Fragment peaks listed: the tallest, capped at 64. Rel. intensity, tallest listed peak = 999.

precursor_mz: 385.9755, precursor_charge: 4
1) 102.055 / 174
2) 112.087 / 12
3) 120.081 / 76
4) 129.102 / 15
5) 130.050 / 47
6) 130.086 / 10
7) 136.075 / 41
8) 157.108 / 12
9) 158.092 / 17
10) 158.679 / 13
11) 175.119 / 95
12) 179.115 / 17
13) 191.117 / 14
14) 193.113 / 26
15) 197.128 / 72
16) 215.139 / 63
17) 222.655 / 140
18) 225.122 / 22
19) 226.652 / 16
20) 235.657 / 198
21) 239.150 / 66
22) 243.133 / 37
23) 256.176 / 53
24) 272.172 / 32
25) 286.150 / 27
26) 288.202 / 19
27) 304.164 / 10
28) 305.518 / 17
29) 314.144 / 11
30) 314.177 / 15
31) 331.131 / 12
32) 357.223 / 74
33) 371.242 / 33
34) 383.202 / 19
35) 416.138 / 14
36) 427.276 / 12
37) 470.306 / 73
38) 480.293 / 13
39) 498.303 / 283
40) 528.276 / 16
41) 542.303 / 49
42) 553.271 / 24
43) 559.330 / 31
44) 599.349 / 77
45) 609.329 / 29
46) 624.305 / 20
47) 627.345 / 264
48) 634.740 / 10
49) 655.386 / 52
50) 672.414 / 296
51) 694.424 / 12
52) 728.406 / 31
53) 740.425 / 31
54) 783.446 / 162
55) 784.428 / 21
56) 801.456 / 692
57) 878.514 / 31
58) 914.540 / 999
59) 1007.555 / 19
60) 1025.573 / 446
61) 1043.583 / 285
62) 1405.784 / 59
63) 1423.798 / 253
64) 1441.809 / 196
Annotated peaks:
175.119 → y1
288.202 → y2
222.655 → y3++
559.330 → y4
672.414 → y5
801.456 → y6
914.540 → y7
305.518 → y7+++
1043.583 → y8
1441.809 → y11
256.176 → b2
193.113 → b3++
498.303 → b4
627.345 → b5
314.177 → b5++
740.425 → b6
157.108 → y1-H2O
158.092 → y1-NH3
427.276 → y3-NH3
542.303 → y4-NH3
655.386 → y5-NH3
783.446 → y6-H2O
784.428 → y6-NH3
1025.573 → y8-H2O
1423.798 → y11-H2O
239.150 → b2-NH3
120.081 → b2-NH3++
480.293 → b4-H2O
609.329 → b5-H2O
357.223 → a3
470.306 → a4
599.349 → a5
215.139 → int. EL-CO
225.122 → int. EL-H2O
243.133 → int. EL
286.150 → int. RE
528.276 → int. RELE
102.055 → Imm-E
112.087 → Imm-R-NH3
Match: VRELELELDRLR
Confidence: high, 99%
PTMs: none
Chemical formula: C66H117N21O21
Calculated monoisotopic mass: 1539.8733 Da
Error: -0.3 ppm
Backbone bonds with an ion: 11 of 11
From protein: Protein HEXIM1 (HEXIM1, O94992)
Residues: 322-333
Taxon: Homo sapiens
Observed mass: 1539.873 Da
Order not fixed by the main ion series: none

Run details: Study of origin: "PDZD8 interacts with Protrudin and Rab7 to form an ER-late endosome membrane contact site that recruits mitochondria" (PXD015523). Sample source (organism): Homo sapiens. Recorded for this sample: strain: HCT116; material: cells; treatment: DSP crosslinking; extract: immunoprecipitation, on-bead tryptic digest. The proteins had been digested by trypsin. The experiment used Q Exactive Plus as its mass spectrometer. The peak lists were processed by MaxQuant, which moves fragments of known charge to their 1+ m/z.